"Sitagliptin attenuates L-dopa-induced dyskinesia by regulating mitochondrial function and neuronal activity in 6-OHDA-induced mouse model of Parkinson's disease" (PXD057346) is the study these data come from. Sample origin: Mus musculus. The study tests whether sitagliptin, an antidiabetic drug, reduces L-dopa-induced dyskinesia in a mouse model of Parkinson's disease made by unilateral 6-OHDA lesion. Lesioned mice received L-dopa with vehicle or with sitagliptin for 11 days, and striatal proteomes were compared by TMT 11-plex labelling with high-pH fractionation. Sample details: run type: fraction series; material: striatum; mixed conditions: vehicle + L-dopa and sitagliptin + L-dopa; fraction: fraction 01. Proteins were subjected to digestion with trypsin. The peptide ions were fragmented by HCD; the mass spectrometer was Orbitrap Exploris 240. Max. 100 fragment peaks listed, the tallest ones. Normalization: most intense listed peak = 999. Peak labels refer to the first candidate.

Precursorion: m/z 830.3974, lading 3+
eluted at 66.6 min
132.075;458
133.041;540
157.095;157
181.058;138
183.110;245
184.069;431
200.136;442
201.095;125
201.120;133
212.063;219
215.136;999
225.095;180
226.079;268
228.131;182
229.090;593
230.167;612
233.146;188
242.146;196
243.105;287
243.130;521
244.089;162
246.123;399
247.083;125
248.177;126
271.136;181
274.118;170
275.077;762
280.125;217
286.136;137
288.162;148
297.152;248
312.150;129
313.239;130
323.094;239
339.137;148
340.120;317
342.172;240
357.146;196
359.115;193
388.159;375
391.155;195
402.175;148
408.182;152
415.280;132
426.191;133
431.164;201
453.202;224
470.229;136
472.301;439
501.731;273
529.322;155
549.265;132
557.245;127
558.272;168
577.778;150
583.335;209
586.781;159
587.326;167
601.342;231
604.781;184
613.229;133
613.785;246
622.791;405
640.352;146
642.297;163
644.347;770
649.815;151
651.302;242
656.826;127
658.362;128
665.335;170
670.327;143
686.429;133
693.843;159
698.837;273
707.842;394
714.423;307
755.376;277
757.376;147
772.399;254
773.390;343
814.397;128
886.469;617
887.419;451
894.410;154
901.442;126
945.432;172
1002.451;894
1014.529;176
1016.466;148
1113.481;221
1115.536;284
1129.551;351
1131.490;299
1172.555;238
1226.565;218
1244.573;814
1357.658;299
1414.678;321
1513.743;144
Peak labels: 233.146: y2 | 243.130: b2 | 714.423: b5 | 886.469: b7 | 1014.529: b8 | 1129.551: b9 | 1244.573: b10 | 622.791: b10++ | 1357.658: b11 | 1414.678: b12 | 707.842: b12++ | 1513.743: b13 | 757.376: b13++ | 814.397: b14++ | 894.410: b15++ | 1226.565: b10-H2O | 613.785: b10-H2O++ | 670.327: b11-H2O++ | 698.837: b12-H2O++ | 215.136: a2 | 686.429: a5 | 226.079: int(EGG-H2O) | 244.089: int(EGG) | 271.136: int(GVN) | 286.136: int(DLG) | 342.172: int(NNL) | 357.146: int(QNN) | 359.115: int(DQD) | 388.159: int(NC(cam)L) | 402.175: int(C(cam)LQ) | 431.164: int(GVNC(cam)) | 470.229: int(LQNN) | 472.301: int(GGK(tmt)) | 529.322: int(GGK(tmt)G) | 587.326: int(GK(tmt)GD) | 601.342: int(EGGK(tmt)) | 658.362: int(K(tmt)GDQ) | 133.041: immonium C(cam) | 230.167: cleaved tag
Top candidate: LEGGK(tmt)GDQDDLGVNC(cam)LQNNLT (99%)
Elemental formula: C99[13C]4H170N29[15N]O39S
Monoisotopic mass: 2488.2067 Da
Share of listed intensity explained: 43%
Backbone bonds with an ion: 12 of 20
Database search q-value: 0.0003
Protein: Chondroitin sulfate proteoglycan 5 (Cspg5, Q71M36)
Organism: Mus musculus
Neutral mass: 2488.170 Da
Residues the ladder does not order: L1-E2, G3-K5, G6-D7, L16-N19, L20-T21